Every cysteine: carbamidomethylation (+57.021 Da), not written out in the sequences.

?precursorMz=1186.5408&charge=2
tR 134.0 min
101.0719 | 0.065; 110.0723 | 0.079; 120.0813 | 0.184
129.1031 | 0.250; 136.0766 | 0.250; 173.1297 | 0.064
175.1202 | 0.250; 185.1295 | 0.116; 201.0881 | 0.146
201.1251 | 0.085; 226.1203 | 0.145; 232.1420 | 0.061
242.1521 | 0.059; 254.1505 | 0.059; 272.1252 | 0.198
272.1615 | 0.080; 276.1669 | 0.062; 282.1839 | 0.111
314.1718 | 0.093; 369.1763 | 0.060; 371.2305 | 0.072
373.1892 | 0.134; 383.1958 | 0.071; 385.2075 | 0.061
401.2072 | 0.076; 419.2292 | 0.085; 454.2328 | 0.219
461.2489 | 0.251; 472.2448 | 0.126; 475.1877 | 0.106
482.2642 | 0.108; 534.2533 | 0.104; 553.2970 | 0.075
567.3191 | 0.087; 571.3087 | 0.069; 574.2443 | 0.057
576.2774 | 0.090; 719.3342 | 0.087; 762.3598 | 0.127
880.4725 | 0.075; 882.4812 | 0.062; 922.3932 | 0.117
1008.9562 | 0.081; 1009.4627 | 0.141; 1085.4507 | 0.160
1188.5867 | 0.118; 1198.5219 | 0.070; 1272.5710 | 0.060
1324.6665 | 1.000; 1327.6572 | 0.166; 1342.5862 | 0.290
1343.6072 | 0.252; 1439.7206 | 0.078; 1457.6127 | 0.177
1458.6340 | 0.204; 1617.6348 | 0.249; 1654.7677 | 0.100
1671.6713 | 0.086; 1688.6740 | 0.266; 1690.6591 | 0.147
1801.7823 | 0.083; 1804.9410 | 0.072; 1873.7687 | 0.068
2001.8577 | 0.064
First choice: VSIAEALACN[+0.9840]GSIYCWDNATR
Match confidence: 99%
Chemical formula: C100H154N28O35S2; Theoretical neutral mass: 2371.0573 Da; Mass error: +4.1 ppm; Explained intensity: 42%; Cleavages seen: 14 of 20; Source protein: ATP-binding cassette transporter (SNQ2, A0A1D8PQ95); Position in protein: 298-318; Taxon: Candida albicans; Order not shown by the fragments: V1-A4, E5-A6, G11-S12, N18-A19
Identified fragments: 136.0766 = Imm-Y | 175.1202 = y(1) | 254.1505 = int(SIA-H2O) | 272.1252 = int(AEA) | 272.1615 = int(SIA) | 276.1669 = y(2) | 282.1839 = b(3)-H2O | 314.1718 = int(IAE) | 371.2305 = b(4) | 385.2075 = int(IAEA) | 401.2072 = int(SIAE) | 461.2489 = y(4) | 482.2642 = b(5)-H2O | 553.2970 = b(6)-H2O | 571.3087 = b(6) | 576.2774 = y(5) | 762.3598 = y(6) | 922.3932 = y(7) | 1085.4507 = y(8) | 1198.5219 = y(9) | 1342.5862 = y(11) | 1457.6127 = y(12) | 1617.6348 = y(13) | 1671.6713 = y(14)-NH3 | 1688.6740 = y(14) | 1801.7823 = y(15) | 2001.8577 = y(17)

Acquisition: The sample was sourced from Candida albicans. Experimental condition: material: isolated mitochondria; extract: FASP trypsin digest. Cleaved with trypsin. Mass spectrometer LTQ Orbitrap Elite, fragmentation HCD.